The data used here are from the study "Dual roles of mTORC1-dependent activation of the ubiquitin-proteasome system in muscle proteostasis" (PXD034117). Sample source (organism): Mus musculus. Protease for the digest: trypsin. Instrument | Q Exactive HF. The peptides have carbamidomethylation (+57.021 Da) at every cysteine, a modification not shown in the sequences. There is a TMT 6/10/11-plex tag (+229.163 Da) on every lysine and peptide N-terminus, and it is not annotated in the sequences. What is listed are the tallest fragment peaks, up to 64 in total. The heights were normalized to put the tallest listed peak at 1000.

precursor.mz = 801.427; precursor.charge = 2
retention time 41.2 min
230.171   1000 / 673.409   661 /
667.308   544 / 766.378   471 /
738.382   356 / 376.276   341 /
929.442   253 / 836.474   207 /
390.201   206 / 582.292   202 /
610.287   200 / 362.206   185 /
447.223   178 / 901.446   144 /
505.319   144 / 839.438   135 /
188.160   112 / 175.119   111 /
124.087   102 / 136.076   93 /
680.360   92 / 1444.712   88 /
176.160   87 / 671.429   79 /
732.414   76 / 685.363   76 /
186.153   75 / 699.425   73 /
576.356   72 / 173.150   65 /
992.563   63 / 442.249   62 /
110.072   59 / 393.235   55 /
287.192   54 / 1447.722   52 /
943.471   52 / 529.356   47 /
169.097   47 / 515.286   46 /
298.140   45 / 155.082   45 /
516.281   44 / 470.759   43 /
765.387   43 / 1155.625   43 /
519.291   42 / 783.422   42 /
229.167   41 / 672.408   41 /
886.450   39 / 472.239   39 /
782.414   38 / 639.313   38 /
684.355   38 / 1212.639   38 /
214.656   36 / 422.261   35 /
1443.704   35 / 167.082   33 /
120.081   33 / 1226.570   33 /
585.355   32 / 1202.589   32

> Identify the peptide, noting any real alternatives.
{"CGYGVYPAEK": "confident, 99%"}

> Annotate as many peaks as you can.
{"376.276": "y1+", "505.319": "y2+", "576.356": "y3+", "673.409": "y4+", "836.474": "y5+", "992.563": "y7+", "1155.625": "y8+", "1212.639": "y9+", "390.201": "b1+", "447.223": "b2+", "610.287": "b3+", "667.308": "b4+", "766.378": "b5+", "929.442": "b6+", "1226.570": "b9+", "362.206": "a1+", "582.292": "a3+", "639.313": "a4+", "738.382": "a5+", "901.446": "a6+", "169.097": "int PA", "298.140": "int PAE", "136.076": "immonium Y", "230.171": "whole tag"}

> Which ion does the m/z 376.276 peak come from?
The signal at m/z 376.276 corresponds to y1+, namely the last residue (K), charge 1+.

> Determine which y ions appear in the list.
y1, y2, y3, y4, y5, y7, y8 and y9.

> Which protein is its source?
Nebulin-related-anchoring protein (Nrap, Q80XB4), residues 9 to 18.

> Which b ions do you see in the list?
b1, b2, b3, b4, b5, b6 and b9.